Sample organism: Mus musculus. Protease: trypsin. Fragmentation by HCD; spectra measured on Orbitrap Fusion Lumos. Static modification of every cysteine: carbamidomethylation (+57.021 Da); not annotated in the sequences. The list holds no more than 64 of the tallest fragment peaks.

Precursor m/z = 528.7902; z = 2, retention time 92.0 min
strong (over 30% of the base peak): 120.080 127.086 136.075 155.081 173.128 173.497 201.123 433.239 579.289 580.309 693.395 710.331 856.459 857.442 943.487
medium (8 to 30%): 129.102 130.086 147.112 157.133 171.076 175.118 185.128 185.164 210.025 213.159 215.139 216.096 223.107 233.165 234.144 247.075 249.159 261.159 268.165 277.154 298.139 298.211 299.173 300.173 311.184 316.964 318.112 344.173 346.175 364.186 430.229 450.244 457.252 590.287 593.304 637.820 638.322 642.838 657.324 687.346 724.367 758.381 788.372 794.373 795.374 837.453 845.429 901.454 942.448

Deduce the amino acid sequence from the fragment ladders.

At charge 2+, a precursor m/z of 528.7902 gives a neutral mass of 1055.566 Da.

y ladder from the C-terminus, baseline water + proton = 19.018:
y1 147.112: +128.094 = K
y ion 433.239: +286.127 = a gap, left open
y ion 580.309: +147.070 = F
y ion 693.395: +113.086 = L/I
y ion 856.459: +163.064 = Y
y ion 943.487: +87.028 = S
Remaining mass between the last y ion and MH+: 113.09 = L/I

Start at 1.007 (a proton) and follow the b series from the N-terminus:
b2 201.123: +200.116 = a gap, perhaps L/I + S, or T + V
b3 364.186: +163.063 = Y

These singly charged ions give only part of the sequence: LSYLF[gap 286.127]K. Leu and Ile weigh the same, so both are written L.

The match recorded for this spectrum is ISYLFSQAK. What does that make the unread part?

The gap of 286.127 is SQA, calculated 286.128.
Calculated mass 1055.565 Da; observed 1055.566 Da.

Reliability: high, 99%
Peak labels:
- 120.080: imm F
- 129.102: y1-H2O
- 130.086: y1-NH3
- 136.075: imm Y
- 147.112: y1
- 173.128: a2
- 201.123: b2
- 216.096: internal SQ
- 233.165: internal LF-CO
- 249.159: internal YL-CO
- 261.159: internal LF
- 277.154: internal YL
- 346.175: b3-H2O
- 364.186: b3
- 433.239: y4
- 580.309: y5
- 693.395: y6
- 856.459: y7
- 943.487: y8
Likely co-fragmented peptide: GPLMM[Oxidation]YISK (2+, m/z 528.27): b2 155.081, y2 234.144, b3 268.165, y5 657.324, y6 788.372, y7 901.454